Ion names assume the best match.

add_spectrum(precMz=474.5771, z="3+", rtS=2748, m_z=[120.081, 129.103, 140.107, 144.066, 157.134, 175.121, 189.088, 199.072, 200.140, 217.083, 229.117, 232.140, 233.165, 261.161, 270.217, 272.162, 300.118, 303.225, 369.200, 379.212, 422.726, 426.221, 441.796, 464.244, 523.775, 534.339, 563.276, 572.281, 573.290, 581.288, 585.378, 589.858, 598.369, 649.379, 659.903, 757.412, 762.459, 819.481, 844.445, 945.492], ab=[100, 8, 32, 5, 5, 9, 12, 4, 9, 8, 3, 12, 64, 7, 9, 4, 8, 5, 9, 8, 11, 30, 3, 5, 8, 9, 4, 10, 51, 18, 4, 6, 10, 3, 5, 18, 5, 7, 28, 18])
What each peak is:
m/z 175.121: y1+ +R
m/z 232.140: y2+ +G
m/z 369.200: y3+ +H
m/z 426.221: y4+ +G
m/z 573.290: y5+ +F
m/z 757.412: y6+ +K(prop)
m/z 379.212: y6++
m/z 844.445: y7+ +S
m/z 422.726: y7++
m/z 945.492: y8+ +T
m/z 523.775: y9++ +T
m/z 581.288: y10++ +D
m/z 261.161: b2+ +FI
m/z 464.244: y8-H2O++
m/z 572.281: y10-H2O++
m/z 233.165: a2+
m/z 189.088: int TS
m/z 199.072: int DT-H2O
m/z 217.083: int DT
m/z 229.117: int ID
m/z 272.162: int SK(prop)
m/z 120.081: immonium F
Matches:
* FIDTTSK(prop)FGHGR, 0.90
Modified residues: propionylation on K7
Formula: C64H96N18O19
Precursor error: -0.3 ppm
Explained intensity: 76%
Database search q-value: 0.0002
Measured neutral mass: 1420.709 Da
Stretches of unproven order: F1-I2

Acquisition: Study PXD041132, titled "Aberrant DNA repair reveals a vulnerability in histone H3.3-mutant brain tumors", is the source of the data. Sample organism: Homo sapiens. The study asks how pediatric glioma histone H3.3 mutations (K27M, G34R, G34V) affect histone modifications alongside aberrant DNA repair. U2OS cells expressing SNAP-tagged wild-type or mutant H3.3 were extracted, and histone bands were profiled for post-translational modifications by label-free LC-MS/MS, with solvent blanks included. Experimental condition: strain: U2OS; material: cells (histone gel bands from total extract). Proteins were digested with trypsin. The mass spectrometer used was Q Exactive HF, with HCD as the fragmentation method.